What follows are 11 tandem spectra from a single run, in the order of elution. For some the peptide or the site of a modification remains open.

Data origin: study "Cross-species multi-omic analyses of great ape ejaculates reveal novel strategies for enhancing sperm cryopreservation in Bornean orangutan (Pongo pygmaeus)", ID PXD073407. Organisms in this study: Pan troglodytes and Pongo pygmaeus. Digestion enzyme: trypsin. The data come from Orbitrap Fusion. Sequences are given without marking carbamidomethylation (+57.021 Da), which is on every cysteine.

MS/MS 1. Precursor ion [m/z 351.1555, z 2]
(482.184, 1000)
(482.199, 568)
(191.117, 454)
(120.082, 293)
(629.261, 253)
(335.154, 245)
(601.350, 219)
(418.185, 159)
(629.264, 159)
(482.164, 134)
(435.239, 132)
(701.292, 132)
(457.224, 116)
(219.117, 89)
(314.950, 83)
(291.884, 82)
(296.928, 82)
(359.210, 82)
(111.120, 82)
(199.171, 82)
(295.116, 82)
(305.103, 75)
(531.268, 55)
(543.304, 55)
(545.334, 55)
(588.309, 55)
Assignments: none made
Candidates, best first: unidentified

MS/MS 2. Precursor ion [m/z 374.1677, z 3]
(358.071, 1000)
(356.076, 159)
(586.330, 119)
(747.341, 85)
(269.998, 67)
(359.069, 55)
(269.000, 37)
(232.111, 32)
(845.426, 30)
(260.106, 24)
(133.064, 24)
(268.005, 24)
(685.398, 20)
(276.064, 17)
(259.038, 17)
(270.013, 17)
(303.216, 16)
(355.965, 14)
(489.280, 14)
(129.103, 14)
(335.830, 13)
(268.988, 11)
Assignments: y5 = 586.330 | y7 = 845.426 | y6 = 685.398 | b2 = 276.064 | y2 = 303.216 | y4 = 489.280
Candidates, best first: {"DCCVPADKR": 0.90}
Mass error: +1.0 ppm
Protein: Beta-defensin 126 (DEFB126, A4H244)
Location: 57-65

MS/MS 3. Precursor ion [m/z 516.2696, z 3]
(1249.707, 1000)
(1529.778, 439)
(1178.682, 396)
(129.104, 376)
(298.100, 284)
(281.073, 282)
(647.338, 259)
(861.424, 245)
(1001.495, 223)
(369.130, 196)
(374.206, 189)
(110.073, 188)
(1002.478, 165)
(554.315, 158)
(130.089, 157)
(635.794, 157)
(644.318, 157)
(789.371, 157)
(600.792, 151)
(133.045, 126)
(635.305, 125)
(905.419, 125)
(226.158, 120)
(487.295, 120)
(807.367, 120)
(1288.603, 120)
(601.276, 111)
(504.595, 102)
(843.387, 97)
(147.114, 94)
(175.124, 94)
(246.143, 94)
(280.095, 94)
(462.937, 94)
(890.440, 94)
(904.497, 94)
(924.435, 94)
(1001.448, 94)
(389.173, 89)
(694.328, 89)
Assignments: y12 = 1249.707 | y11 = 1178.682 | y1-H2O = 129.104 | b2 = 298.100 | b9 = 1001.495 | b3 = 369.130 | H immonium = 110.073 | y10 2+ = 554.315 | y1-NH3 = 130.089 | b12-NH3 2+ = 635.794 | b12 2+ = 644.318 | b11 2+ = 600.792 | a1 = 133.045 | b12-H2O 2+ = 635.305 | y1 = 147.114
Candidates, best first: {"CHAAPRPNPAQSLK": 0.90}
Mass error: +2.3 ppm
Protein: Sperm acrosome developmental regulator (SPACDR, H2QV28)
Location: 186-199

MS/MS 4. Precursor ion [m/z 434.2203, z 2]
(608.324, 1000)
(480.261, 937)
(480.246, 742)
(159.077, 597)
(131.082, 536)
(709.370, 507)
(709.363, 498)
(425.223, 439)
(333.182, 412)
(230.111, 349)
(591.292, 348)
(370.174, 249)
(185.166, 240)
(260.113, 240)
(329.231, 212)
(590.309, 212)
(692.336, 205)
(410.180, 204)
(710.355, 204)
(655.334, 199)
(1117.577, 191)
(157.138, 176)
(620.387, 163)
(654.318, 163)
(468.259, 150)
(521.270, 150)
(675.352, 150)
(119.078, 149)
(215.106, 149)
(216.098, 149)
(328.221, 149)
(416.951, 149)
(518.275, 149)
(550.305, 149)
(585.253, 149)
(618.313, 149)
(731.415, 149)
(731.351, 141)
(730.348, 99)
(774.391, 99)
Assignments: y5 = 608.324 | y4 = 480.261 | b2 = 159.077 | a2 = 131.082 | y6 = 709.363 | parent-H2O 2+ = 425.223 | y3 = 333.182 | y5-NH3 = 591.292 | b4-H2O = 370.174 | y5-H2O = 590.309 | y6-NH3 = 692.336
Candidates, best first: {"SATQFTGR": 0.85}
Mass error: +1.6 ppm
Protein: NAD(P)H-hydrate epimerase (NAXE, H2Q098)
Location: 247-254

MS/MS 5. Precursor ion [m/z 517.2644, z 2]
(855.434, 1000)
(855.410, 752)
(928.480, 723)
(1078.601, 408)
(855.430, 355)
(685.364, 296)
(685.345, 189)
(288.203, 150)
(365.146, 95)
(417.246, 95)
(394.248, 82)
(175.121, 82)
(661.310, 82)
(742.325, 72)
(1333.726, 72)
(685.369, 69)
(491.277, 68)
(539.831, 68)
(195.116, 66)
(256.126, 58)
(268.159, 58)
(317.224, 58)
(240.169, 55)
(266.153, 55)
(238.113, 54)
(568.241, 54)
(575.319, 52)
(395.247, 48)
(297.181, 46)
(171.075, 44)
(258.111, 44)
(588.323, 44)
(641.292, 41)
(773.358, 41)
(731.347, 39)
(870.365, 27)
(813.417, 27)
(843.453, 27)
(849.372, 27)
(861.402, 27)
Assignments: none made
Candidates, best first: not identified

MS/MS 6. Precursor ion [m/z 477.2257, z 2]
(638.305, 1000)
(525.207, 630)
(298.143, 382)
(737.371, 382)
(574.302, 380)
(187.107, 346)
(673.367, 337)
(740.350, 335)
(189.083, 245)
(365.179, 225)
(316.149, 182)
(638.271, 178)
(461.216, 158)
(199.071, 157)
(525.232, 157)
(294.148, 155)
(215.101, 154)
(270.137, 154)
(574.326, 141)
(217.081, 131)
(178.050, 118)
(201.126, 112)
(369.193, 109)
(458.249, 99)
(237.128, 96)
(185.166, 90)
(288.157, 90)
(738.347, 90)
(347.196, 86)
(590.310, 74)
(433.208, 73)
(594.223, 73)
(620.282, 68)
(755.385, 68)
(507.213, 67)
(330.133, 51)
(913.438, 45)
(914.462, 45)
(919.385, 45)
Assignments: y5 = 638.305 | y4 = 525.207 | b3-H2O = 298.143 | y6 = 737.371 | y5-CH4SO = 574.302 | y6-CH4SO = 673.367 | a2 = 189.083 | y3 = 365.179 | b3 = 316.149 | y4-CH4SO = 461.216 | b2-H2O = 199.071 | y2 = 294.148 | b2 = 217.081 | y6 2+ = 369.193 | a3 = 288.157
Candidates, best first: {"DTVICAM[Oxidation]K": 0.99}
Mass error: +1.1 ppm

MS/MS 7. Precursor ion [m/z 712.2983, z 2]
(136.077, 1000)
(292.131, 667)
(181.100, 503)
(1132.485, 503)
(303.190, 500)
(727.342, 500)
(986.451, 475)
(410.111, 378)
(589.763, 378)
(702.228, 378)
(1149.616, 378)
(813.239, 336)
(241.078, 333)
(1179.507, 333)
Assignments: Y immonium = 136.077 | b2 = 292.131 | y9 = 1132.485 | y6 = 727.342
Candidates, best first: {"YQEEM[Oxidation]M[Oxidation]NYVGK": 0.60}

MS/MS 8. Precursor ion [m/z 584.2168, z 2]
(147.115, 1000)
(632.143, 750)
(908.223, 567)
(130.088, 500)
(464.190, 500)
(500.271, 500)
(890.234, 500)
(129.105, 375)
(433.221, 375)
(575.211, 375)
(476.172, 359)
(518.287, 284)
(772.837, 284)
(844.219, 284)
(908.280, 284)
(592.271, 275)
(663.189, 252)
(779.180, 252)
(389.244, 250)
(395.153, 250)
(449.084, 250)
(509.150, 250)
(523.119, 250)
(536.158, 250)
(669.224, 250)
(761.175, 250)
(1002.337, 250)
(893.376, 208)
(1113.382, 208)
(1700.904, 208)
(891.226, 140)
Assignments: none made
Candidates, best first: unidentified

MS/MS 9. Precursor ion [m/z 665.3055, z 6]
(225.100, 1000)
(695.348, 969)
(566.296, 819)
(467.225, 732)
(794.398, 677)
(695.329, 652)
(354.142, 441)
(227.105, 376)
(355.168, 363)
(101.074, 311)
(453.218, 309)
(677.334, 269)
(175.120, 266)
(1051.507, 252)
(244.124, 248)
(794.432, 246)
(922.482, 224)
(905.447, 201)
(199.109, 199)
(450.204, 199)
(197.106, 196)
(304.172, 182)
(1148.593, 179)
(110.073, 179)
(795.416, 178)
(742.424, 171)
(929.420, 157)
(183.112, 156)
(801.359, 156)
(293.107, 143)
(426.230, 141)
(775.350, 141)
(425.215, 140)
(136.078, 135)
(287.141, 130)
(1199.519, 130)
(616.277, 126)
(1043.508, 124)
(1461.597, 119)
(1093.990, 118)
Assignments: b2 = 225.100 | y4 = 566.296 | y3 = 467.225 | y6 = 794.398 | y5 = 695.329 | b3 = 354.142 | b4 2+ = 227.105 | y7-NH3 2+ = 453.218 | y5-H2O = 677.334 | y1 = 175.120 | y8 = 1051.507 | y7 = 922.482 | y7-NH3 = 905.447 | y3-NH3 = 450.204 | a2 = 197.106 | H immonium = 110.073 | b8 = 929.420 | b7 = 801.359 | Y immonium = 136.078 | y2-NH3 = 287.141 | b5 = 616.277
Candidates, best first: {"SHEVYGQQLHGQEQGHHDQEEQGLSPEQVEVYER": 0.90}
Mass error: +1.0 ppm
Protein: Protamine-2 (PRM2, P35301)
Location: 13-46

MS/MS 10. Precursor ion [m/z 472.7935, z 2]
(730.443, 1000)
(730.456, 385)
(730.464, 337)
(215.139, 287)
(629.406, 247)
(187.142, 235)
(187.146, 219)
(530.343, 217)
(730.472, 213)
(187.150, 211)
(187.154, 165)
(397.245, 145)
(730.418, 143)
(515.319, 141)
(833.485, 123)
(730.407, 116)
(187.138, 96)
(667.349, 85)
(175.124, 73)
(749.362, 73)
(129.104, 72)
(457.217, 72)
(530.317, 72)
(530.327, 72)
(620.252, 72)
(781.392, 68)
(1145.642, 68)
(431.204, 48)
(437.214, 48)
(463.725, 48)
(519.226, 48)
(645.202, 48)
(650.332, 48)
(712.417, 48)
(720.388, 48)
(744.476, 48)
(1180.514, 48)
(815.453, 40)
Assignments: none made
Candidates, best first: no peptide assigned

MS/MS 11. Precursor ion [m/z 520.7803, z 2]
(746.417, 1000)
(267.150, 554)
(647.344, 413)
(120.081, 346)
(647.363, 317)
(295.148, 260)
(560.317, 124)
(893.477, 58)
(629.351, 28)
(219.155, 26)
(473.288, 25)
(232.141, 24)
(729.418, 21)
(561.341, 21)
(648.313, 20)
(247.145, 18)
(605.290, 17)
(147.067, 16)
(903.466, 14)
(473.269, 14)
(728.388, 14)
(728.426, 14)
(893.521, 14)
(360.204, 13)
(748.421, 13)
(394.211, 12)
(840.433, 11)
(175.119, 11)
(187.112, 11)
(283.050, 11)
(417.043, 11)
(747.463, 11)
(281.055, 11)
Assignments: y7 = 746.417 | a2 = 267.150 | y6 = 647.344 | F immonium = 120.081 | b2 = 295.148 | y5 = 560.317 | y8 = 893.477 | y4 = 473.288 | y2 = 232.141 | int FV = 247.145 | y3 = 360.204 | b3 = 394.211 | y1 = 175.119
Candidates, best first: {"FFVSSLQGR": 0.99}
Mass error: +0.9 ppm